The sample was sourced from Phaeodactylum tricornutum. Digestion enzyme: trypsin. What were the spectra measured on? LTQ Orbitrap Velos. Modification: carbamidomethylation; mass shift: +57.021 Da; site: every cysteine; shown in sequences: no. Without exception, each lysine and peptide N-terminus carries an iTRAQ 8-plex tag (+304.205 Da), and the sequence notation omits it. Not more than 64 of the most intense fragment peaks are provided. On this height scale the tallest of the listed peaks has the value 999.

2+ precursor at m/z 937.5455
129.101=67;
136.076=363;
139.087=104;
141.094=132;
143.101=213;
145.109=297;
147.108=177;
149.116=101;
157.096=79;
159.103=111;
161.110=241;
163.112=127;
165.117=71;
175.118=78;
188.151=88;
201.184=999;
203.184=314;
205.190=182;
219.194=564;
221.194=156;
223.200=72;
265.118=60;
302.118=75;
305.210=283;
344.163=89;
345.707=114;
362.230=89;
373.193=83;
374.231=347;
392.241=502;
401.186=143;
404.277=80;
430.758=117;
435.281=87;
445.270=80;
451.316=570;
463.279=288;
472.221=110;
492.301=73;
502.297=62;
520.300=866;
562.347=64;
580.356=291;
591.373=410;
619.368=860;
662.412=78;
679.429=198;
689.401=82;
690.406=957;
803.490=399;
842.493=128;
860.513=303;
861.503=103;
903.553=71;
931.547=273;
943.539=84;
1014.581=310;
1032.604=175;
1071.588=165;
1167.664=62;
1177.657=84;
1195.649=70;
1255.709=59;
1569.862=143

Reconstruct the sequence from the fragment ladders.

Since the precursor at m/z 937.5455 has charge 2+, its neutral mass is 1873.076 Da.

y ladder, starting at 19.018 for water plus a proton, read from the C-terminus:
y1 451.316: +432.298 = K(+304.21)
y2 580.356: +129.040 = E
y3 679.429: +99.073 = V
y4 842.493: +163.064 = Y
y5 943.539: +101.046 = T
y6 1014.581: +71.042 = A
y7 1071.588: +57.007 = G
y9 1255.709: +184.121 = tentatively A + L/I, order unknown
The gap from the last y ion to the whole peptide (MH+) is 618.37, which corresponds to residues not identified by this step

b ladder (N-terminus first), start = proton (1.007):
b1 392.241: +391.234 = S with the terminal +304.21
b2 463.279: +71.038 = A
b3 520.300: +57.021 = G
b4 619.368: +99.068 = V
b5 690.406: +71.038 = A
b6 803.490: +113.084 = L/I
b7 860.513: +57.023 = G
b8 931.547: +71.034 = A
b9 1032.604: +101.057 = T
b10 1195.649: +163.045 = Y
From the last b ion to the whole peptide (MH+ - H2O): 660.42 = residues not identified by this step

The matching sequence is SAGVALGATYVEK, which has a calculated mass of 1873.077 Da. The steps do not tell L from I, so the letters chosen there are not shown by the ladders.

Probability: 99%
Peak assignments:
| m/z | ion |
|---|---|
| 451.316 | y1 |
| 580.356 | y2 |
| 679.429 | y3 |
| 842.493 | y4 |
| 943.539 | y5 |
| 1014.581 | y6 |
| 1071.588 | y7 |
| 1255.709 | y9 |
| 392.241 | b1 |
| 463.279 | b2 |
| 520.300 | b3 |
| 619.368 | b4 |
| 690.406 | b5 |
| 803.490 | b6 |
| 860.513 | b7 |
| 931.547 | b8 |
| 1032.604 | b9 |
| 1195.649 | b10 |
| 562.347 | y2-H2O |
| 662.412 | y3-NH3 |
| 1167.664 | y8-NH3 |
| 445.270 | b2-H2O |
| 502.297 | b3-H2O |
| 1177.657 | b10-H2O |
| 435.281 | a2 |
| 492.301 | a3 |
| 591.373 | a4 |
| 903.553 | a8 |
| 129.101 | internal GV-CO |
| 157.096 | internal GV |
| 265.118 | internal TY |
| 136.076 | imm(Y) |
| 305.210 | whole tag |